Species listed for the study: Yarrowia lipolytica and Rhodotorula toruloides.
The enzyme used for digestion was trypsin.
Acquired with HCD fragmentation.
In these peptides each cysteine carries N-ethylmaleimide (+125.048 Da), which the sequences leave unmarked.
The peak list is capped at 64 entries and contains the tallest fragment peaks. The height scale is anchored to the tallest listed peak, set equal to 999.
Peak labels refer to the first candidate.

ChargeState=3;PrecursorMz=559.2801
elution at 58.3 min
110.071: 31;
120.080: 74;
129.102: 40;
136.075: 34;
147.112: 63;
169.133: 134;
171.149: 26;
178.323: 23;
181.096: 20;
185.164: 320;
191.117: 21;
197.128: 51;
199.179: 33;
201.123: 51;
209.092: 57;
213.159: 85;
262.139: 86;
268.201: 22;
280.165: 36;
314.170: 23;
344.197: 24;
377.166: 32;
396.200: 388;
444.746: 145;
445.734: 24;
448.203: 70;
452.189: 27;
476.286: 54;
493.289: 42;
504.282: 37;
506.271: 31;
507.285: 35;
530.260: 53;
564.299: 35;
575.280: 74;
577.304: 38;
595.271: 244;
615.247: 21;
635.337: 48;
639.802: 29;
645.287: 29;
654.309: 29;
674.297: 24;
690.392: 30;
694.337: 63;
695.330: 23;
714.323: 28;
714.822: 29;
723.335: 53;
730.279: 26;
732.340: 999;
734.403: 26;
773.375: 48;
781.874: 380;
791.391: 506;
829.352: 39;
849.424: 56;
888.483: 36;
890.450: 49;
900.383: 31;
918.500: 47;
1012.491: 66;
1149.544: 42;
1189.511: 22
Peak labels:
110.071: imm. H
129.102: y1-H2O
136.075: imm. Y
147.112: y1
185.164: a2
213.159: b2
452.189: int GQEH
564.299: y5
575.280: y10++
635.337: y6
639.802: y11++
723.335: y13-H2O++
732.340: y13++
734.403: y7
781.874: y14++
849.424: y8
1012.491: y9
1149.544: y10
First choice: IVGQEHYDVATSTQK (near certain)
Modified residues: none
Chemical formula: C72H114N20O26
Calculated monoisotopic mass: 1674.8213 Da
Error: -1.7 ppm
Explained intensity: 45%
Bonds covered: 10 of 14
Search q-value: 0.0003
Residues the ladder does not order: G3-Q4, T11-Q14